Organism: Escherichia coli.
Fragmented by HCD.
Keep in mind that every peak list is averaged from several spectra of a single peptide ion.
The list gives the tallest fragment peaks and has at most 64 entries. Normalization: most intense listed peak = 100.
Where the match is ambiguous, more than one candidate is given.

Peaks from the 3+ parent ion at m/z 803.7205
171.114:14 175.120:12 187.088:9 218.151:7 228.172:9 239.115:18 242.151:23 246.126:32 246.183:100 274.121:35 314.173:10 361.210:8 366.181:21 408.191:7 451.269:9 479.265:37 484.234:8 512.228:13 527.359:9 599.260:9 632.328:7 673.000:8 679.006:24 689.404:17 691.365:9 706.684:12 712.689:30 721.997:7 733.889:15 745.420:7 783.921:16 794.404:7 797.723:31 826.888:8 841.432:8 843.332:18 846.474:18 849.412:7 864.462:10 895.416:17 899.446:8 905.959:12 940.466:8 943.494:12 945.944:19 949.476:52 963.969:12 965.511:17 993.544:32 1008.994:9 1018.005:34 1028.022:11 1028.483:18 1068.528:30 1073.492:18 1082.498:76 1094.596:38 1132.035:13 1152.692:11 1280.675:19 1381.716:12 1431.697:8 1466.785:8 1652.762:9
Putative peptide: SWTHSEDGKTWTFTLRDDVK
ID confidence: firm
Could also be: -
PTMs: none
Chemical formula: C107H157N29O35
Calculated monoisotopic mass: 2408.1397 Da
Explained intensity: 65%
Protein: Nickel-binding periplasmic protein (nikA, P33590)
Protein positions: 75-94
Order not fixed by the main ion series: S1-W2, G8-K9, L15-D17
Identified fragments: 228.17 y2-18 | 239.12 internal-TH | 246.13 a2 | 246.18 y2 | 274.12 b2 | 361.21 y3 | 484.23 a4 | 512.23 b4 | 599.26 b5 | 679.01 y17^3 | 691.37 y11^2 | 712.69 y18^3 | 745.42 y6 | 783.92 y13^2 | 797.72 precursor-18^3 | 841.43 y14^2 | 843.33 b7 | 846.47 y7 | 905.96 y15^2 | 940.47 y16-18^2 | 949.48 y16^2 | 993.54 y8 | 1008.99 y17-18^2 | 1018.01 y17^2 | 1068.53 y18^2 | 1073.49 b18-18^2 | 1082.50 b18^2 | 1094.60 y9 | 1132.04 b19^2 | 1280.68 y10 | 1381.72 y11